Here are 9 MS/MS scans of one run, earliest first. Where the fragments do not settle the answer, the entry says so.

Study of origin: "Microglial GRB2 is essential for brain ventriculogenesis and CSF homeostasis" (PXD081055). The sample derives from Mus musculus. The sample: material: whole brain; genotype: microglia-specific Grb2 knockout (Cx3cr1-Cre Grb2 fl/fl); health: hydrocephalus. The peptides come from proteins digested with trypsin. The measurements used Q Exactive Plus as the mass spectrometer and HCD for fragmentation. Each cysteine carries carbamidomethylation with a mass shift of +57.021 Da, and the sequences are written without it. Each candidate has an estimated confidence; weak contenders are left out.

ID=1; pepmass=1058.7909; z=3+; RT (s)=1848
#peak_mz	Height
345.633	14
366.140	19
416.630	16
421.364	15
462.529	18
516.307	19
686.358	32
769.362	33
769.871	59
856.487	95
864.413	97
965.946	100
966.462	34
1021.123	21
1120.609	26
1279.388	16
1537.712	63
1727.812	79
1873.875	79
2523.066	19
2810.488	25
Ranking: unassigned

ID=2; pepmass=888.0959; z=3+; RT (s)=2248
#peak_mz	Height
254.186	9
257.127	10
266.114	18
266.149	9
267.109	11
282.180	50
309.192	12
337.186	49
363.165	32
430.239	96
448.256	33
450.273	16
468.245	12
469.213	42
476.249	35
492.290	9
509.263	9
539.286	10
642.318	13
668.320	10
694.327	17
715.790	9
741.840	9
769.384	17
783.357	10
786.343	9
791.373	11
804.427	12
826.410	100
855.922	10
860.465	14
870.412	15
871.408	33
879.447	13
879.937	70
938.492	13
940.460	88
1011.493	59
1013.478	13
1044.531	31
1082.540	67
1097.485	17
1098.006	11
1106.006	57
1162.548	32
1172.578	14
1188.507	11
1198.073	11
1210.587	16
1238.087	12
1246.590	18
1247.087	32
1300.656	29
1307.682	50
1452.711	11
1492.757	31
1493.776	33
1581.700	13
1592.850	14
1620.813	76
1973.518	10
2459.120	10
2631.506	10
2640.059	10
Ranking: unidentified

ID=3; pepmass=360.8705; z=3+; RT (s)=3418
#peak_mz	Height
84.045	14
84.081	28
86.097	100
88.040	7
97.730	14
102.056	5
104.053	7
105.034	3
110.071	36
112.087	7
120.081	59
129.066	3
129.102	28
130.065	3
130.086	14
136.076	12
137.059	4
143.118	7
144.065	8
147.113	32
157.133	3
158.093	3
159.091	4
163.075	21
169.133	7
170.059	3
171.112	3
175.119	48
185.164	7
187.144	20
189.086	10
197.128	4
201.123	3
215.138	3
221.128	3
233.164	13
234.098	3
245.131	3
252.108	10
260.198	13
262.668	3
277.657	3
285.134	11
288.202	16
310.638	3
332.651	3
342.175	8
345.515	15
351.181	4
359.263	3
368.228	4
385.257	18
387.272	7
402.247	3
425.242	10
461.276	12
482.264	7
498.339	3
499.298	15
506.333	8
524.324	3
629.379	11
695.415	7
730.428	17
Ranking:
- VGGHTMLPIR, probability 0.90
Modifications: none; Mass error: -1.2 ppm
Annotation: imm(L/I) = 86.097, imm(M) = 104.053, imm(H) = 110.071, imm(R-NH3) = 112.087, a2 = 129.102, y1-NH3 = 158.093, y1 = 175.119, int. ML = 245.131, int. GGH = 252.108, y2 = 288.202, b4 = 351.181, y3-NH3 = 368.228, y3 = 385.257, y7-H2O 2+ = 425.242, y9-H2O 2+ = 482.264, y4 = 498.339, y5 = 629.379, y6 = 730.428

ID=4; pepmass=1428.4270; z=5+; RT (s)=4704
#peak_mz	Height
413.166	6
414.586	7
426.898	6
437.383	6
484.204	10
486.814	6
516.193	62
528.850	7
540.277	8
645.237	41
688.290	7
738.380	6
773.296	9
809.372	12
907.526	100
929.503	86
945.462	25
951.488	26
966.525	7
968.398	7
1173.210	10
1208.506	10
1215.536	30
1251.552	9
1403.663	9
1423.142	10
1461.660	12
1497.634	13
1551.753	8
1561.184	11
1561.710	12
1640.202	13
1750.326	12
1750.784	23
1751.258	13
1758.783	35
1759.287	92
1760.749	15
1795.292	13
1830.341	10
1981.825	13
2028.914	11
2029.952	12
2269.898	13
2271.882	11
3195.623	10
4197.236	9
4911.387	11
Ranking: unassigned

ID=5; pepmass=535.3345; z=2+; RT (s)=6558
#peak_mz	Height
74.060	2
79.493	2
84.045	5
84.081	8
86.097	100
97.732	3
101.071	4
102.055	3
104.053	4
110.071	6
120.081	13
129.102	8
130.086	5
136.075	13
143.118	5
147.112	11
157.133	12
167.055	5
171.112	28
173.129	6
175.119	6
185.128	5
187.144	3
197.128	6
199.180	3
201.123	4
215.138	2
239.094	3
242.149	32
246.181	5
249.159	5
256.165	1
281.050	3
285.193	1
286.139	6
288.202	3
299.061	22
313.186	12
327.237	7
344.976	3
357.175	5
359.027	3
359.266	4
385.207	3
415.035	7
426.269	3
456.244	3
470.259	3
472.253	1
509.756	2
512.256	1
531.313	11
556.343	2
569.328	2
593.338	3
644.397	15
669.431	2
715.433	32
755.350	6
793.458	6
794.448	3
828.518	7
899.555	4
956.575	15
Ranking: no peptide assigned

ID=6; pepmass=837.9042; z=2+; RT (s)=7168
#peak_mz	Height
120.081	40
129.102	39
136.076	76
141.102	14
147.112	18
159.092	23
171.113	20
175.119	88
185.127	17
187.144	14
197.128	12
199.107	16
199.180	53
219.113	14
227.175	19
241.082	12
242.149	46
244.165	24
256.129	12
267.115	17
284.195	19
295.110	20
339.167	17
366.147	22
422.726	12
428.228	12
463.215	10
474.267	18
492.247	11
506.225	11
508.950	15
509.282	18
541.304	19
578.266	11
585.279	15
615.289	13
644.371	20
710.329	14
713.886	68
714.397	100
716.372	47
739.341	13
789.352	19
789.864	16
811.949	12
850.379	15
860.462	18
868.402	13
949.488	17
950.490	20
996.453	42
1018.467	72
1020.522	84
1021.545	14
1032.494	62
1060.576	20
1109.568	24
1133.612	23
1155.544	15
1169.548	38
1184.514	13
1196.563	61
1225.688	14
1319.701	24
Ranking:
- YMALSLQSFCPTTR, probability 0.85
Modifications: only the fixed ones; Mass error: +2.0 ppm; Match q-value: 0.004
Annotation: imm(F) = 120.081, imm(Y) = 136.076, y1 = 175.119, a2 = 267.115, b2 = 295.110, b3 = 366.147, y4 = 474.267, y7-H2O = 850.379, y7 = 868.402, y8 = 996.453, b10-NH3 = 1184.514, y10 = 1196.563

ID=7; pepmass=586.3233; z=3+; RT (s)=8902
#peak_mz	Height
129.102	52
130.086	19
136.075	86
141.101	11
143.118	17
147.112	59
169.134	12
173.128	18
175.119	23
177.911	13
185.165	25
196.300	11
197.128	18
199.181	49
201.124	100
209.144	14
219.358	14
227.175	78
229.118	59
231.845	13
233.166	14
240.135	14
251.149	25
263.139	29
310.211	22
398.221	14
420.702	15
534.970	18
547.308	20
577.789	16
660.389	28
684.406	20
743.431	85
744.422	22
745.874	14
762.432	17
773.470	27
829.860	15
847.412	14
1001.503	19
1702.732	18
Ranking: no confident match

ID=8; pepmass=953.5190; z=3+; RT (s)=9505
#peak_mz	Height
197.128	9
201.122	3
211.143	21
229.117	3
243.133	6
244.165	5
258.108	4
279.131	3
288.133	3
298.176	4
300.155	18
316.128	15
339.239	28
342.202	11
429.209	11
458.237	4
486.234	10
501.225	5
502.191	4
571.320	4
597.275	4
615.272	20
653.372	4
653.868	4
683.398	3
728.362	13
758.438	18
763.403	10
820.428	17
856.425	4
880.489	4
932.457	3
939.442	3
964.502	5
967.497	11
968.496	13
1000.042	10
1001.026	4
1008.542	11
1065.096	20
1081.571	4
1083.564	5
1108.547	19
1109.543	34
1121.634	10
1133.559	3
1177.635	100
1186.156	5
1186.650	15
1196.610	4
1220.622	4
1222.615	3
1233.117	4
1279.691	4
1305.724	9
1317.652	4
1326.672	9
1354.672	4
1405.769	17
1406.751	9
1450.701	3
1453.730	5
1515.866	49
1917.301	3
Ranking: no peptide assigned

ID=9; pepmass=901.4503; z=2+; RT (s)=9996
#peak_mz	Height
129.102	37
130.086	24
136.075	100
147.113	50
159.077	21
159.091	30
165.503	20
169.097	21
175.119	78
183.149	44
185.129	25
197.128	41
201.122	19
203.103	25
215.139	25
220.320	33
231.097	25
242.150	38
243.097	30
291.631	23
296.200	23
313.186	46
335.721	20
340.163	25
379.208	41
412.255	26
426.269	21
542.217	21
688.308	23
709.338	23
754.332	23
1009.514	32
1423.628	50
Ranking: unassigned